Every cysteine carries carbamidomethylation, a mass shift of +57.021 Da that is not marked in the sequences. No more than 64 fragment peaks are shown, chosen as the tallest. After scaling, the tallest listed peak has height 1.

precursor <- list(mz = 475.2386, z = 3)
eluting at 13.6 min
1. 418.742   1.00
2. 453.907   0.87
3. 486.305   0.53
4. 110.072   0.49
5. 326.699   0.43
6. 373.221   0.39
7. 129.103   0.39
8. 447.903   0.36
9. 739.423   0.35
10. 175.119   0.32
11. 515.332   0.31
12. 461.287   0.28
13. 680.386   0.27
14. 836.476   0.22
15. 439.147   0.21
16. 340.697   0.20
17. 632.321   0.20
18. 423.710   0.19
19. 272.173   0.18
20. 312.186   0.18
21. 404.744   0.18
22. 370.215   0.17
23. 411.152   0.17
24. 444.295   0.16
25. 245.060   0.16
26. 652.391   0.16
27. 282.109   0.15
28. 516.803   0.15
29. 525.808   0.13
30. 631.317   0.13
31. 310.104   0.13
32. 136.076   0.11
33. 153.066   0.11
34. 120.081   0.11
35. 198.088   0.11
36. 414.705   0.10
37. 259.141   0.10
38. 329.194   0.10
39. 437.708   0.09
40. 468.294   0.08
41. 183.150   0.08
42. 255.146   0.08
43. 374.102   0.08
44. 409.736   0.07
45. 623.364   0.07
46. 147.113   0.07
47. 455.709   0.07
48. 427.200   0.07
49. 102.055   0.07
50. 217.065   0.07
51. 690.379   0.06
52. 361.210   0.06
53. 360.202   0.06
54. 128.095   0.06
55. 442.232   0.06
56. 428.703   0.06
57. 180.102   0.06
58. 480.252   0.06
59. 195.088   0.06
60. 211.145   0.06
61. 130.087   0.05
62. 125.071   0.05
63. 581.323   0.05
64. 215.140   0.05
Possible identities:
* N(-17.03)M(+15.99)EELKGHLTPR 75%
Neutral mass: 1422.694 Da
Assignments: 175.119 is y1, 272.173 is y2, 373.221 is y3, 486.305 is y4, 623.364 is y5, 312.186 is y5++, 680.386 is y6, 340.697 is y6++, 404.744 is y7++, 461.287 is y8++, 525.808 is y9++, 245.060 is b2, 374.102 is b3, 255.146 is y2-NH3, 468.294 is y4-H2O, 516.803 is y9-H2O++, 581.323 is y10-H2O++, 310.104 is b3-CH4SO, 439.147 is b4-CH4SO, 217.065 is a2, 453.907 is prec-CH4SO+++, 102.055 is E immonium, 110.072 is H immonium

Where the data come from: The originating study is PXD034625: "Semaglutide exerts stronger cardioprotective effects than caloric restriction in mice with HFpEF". Sample species: Mus musculus. Experimental condition: material: blood plasma. Proteins were subjected to digestion with trypsin. Peptide fragmentation: HCD.